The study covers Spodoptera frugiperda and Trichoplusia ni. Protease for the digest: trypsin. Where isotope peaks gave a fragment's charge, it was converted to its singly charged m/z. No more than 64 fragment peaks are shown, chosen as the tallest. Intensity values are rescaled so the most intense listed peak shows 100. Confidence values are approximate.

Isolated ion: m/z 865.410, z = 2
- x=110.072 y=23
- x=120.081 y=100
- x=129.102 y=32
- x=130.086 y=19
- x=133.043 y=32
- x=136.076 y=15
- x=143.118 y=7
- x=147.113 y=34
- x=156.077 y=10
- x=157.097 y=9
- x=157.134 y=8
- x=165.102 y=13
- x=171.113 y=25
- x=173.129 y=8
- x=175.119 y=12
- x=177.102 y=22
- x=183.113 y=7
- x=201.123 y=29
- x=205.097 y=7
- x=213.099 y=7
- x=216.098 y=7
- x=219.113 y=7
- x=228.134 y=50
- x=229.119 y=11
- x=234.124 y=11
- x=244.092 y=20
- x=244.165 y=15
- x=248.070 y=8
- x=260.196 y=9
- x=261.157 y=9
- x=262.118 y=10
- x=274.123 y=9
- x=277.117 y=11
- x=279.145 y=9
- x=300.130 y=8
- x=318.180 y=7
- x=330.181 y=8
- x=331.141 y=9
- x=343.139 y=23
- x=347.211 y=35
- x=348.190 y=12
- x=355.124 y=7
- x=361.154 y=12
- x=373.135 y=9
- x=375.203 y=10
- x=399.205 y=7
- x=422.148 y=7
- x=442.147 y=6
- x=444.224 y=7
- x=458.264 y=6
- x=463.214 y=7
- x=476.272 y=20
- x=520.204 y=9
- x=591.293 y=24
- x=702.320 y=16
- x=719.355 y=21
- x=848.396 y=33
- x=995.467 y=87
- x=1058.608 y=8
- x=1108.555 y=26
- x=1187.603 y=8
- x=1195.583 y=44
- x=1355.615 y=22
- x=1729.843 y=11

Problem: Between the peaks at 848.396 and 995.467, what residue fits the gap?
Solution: The distance between the peaks is 147.071, which fits the residue mass of phenylalanine (F), 147.068.

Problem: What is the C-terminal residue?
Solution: K = lysine.

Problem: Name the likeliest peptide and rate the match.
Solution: LGGFC(+57.02)SIFEQDESIK (99%)

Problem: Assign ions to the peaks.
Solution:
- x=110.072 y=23 [n/a]
- x=120.081 y=100 [immonium F]
- x=129.102 y=32 [y1-H2O]
- x=130.086 y=19 [y1-NH3]
- x=133.043 y=32 [immonium C(cam)]
- x=136.076 y=15 [n/a]
- x=143.118 y=7 [a2]
- x=147.113 y=34 [y1]
- x=156.077 y=10 [n/a]
- x=157.097 y=9 [n/a]
- x=157.134 y=8 [n/a]
- x=165.102 y=13 [n/a]
- x=171.113 y=25 [b2]
- x=173.129 y=8 [internal-SI-CO]
- x=175.119 y=12 [n/a]
- x=177.102 y=22 [internal-GF-CO]
- x=183.113 y=7 [internal-SI-H2O]
- x=201.123 y=29 [internal-SI]
- x=205.097 y=7 [internal-GF]
- x=213.099 y=7 [n/a]
- x=216.098 y=7 [internal-QD-CO]
- x=219.113 y=7 [n/a]
- x=228.134 y=50 [b3]
- x=229.119 y=11 [n/a]
- x=234.124 y=11 [n/a]
- x=244.092 y=20 [internal-QD]
- x=244.165 y=15 [n/a]
- x=248.070 y=8 [internal-C(+57.02)S]
- x=260.196 y=9 [y2]
- x=261.157 y=9 [internal-IF]
- x=262.118 y=10 [internal-GGF]
- x=274.123 y=9 [n/a]
- x=277.117 y=11 [internal-FE]
- x=279.145 y=9 [n/a]
- x=300.130 y=8 [n/a]
- x=318.180 y=7 [n/a]
- x=330.181 y=8 [internal-SIF-H2O]
- x=331.141 y=9 [n/a]
- x=343.139 y=23 [n/a]
- x=347.211 y=35 [a4]
- x=348.190 y=12 [internal-SIF]
- x=355.124 y=7 [internal-EQD-H2O]
- x=361.154 y=12 [internal-C(+57.02)SI]
- x=373.135 y=9 [internal-EQD]
- x=375.203 y=10 [b4]
- x=399.205 y=7 [n/a]
- x=422.148 y=7 [internal-GGFC(+57.02)]
- x=442.147 y=6 [n/a]
- x=444.224 y=7 [n/a]
- x=458.264 y=6 [y4-H2O]
- x=463.214 y=7 [n/a]
- x=476.272 y=20 [y4]
- x=520.204 y=9 [internal-FEQD]
- x=591.293 y=24 [y5]
- x=702.320 y=16 [n/a]
- x=719.355 y=21 [y6]
- x=848.396 y=33 [y7]
- x=995.467 y=87 [y8]
- x=1058.608 y=8 [n/a]
- x=1108.555 y=26 [y9]
- x=1187.603 y=8 [n/a]
- x=1195.583 y=44 [y10]
- x=1355.615 y=22 [y11]
- x=1729.843 y=11 [n/a]

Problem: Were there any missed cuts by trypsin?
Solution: No.